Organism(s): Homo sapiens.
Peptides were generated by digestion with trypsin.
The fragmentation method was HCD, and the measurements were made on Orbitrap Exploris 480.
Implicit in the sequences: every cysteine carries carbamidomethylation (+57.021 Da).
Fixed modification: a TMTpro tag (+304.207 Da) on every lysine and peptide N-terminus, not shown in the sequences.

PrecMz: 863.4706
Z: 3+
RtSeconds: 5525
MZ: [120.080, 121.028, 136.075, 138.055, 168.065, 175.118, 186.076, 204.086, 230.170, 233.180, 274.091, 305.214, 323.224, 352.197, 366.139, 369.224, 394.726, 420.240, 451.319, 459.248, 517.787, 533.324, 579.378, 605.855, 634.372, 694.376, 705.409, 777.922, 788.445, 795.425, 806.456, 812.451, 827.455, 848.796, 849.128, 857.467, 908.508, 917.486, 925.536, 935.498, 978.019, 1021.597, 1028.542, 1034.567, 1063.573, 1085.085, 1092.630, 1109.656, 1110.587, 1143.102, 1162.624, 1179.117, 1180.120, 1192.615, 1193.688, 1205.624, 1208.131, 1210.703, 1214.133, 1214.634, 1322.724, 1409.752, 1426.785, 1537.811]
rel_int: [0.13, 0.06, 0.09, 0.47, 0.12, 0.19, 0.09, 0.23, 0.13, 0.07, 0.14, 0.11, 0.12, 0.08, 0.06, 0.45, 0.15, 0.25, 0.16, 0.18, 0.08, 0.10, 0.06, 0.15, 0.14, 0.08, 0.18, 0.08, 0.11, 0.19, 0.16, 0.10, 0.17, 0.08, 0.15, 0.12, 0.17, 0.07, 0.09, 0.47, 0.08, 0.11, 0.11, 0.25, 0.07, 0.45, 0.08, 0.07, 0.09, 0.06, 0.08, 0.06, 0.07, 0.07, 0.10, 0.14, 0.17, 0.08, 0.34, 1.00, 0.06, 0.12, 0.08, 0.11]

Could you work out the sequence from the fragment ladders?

The precursor's neutral mass is 2587.390 Da, given m/z 863.4706 and charge 3+.

y ladder, read from the C-terminal end, beginning with water plus a proton (19.018):
y1 175.118: +156.100 = R
y3 369.224: +194.106 = tentatively P + P
y 812.451: +443.227 = a stretch that the mass alone does not identify
y 925.536: +113.085 = L/I
y 1109.656: +184.120 = a mass that would fit A + L/I
y 1210.703: +101.047 = T
y 1426.785: +216.082 = a mass that would fit D + T, or E + S
Interval from the last y ion to the full peptide (MH+): 1161.61 = a stretch that the mass alone does not identify

b series, N-terminal end first, starting from the mass of a proton (1.007):
b1 420.240: +419.233 = D with the terminal +304.21
b2 533.324: +113.084 = L/I
b3 634.372: +101.048 = T
b4 705.409: +71.037 = A
b5 806.456: +101.047 = T
b6 935.498: +129.042 = E
b7 1034.567: +99.069 = V
b8 1162.624: +128.057 = Q

From these steps alone: DLTATEVQ[216.082]T[184.120]L[443.227][194.106]R. L = Leu or Ile.

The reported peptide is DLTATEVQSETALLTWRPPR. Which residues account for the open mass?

216.082: SE, 216.075 by calculation
184.120: AL, 184.121 by calculation
443.227: TWR, 443.228 by calculation
194.106: PP, 194.106 by calculation
The whole peptide comes to 2587.393 Da, against 2587.390 measured.

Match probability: 99%
Fragment annotation: 175.12 is y1, 305.21 is tag ion, 352.20 is y3-NH3, 369.22 is y3, 420.24 is b1, 533.32 is b2, 605.86 is y10^2+, 634.37 is b3, 694.38 is y5-NH3, 705.41 is b4, 777.92 is y13^2+, 788.45 is b5-H2O, 795.43 is y6-NH3, 806.46 is b5, 812.45 is y6, 827.46 is y14^2+, 857.47 is prec-H2O^3+, 908.51 is y7-NH3, 917.49 is b6-H2O, 925.54 is y7, 935.50 is b6, 978.02 is y17^2+, 1021.60 is y8-NH3, 1028.54 is y18^2+, 1034.57 is b7, 1085.09 is y19^2+, 1092.63 is y9-NH3, 1109.66 is y9, 1110.59 is b17^2+, 1162.62 is b8, 1210.70 is y10, 1322.72 is y11-NH3, 1409.75 is y12-NH3, 1426.79 is y12, 1537.81 is y13-NH3